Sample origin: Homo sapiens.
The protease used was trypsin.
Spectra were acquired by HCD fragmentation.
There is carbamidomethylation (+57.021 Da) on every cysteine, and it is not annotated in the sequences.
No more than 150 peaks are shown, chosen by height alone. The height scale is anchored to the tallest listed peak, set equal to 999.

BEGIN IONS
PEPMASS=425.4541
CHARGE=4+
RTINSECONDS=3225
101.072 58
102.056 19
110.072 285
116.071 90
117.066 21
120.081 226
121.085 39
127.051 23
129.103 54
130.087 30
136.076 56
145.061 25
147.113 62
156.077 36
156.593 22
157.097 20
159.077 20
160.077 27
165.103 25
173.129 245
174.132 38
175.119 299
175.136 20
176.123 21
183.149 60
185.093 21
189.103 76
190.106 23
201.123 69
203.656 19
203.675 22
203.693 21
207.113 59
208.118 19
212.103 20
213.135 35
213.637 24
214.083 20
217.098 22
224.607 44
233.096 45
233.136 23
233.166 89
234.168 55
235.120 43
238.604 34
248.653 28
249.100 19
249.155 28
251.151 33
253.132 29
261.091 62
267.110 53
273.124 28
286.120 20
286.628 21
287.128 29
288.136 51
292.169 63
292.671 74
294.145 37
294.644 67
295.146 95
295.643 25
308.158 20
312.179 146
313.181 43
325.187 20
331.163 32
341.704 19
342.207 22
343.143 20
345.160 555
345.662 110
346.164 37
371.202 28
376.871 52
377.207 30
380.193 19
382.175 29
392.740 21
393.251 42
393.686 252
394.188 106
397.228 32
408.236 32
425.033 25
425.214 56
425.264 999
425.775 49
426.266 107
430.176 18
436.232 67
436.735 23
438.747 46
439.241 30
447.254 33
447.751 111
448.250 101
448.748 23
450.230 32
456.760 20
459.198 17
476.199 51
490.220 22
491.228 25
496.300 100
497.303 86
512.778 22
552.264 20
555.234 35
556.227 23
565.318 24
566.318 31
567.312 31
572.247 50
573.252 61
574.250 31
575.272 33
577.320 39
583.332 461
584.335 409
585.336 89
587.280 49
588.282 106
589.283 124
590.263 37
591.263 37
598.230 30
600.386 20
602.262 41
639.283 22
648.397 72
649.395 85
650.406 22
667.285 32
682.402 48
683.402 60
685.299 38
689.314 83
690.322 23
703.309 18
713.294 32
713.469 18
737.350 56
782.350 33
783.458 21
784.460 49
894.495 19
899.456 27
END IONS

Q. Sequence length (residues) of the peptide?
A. Residue count: 15.

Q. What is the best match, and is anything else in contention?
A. {"HNSHVNPLPTGYEHP": 0.99}

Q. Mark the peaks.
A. 345.160 b6^2+, 110.072 imm(H), 393.686 b7^2+, 345.662 b6^2+ iso1, 394.188 b7^2+ iso1, 116.071 y1, 689.314 b6, 136.076 imm(Y), 288.136 b5^2+, 476.199 b4, 235.120 y2-18, 602.262 y5, 685.299 y6-18, 346.164 b6^2+ iso2, 238.604 b4^2+, 575.272 b5, 782.350 y7-18, 450.230 b8^2+, 253.132 y2, 382.175 y3, 273.124 y4^2+, 899.456 b8, 690.322 b6 iso1, 325.187 internal-NPL, 102.056 imm(E), 703.309 y6, 430.176 internal-YEH

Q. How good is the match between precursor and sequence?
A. Calc. m/z 425.4550, error -2.2 ppm.

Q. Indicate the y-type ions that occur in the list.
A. y1, y2, y3, y4, y5 and y6.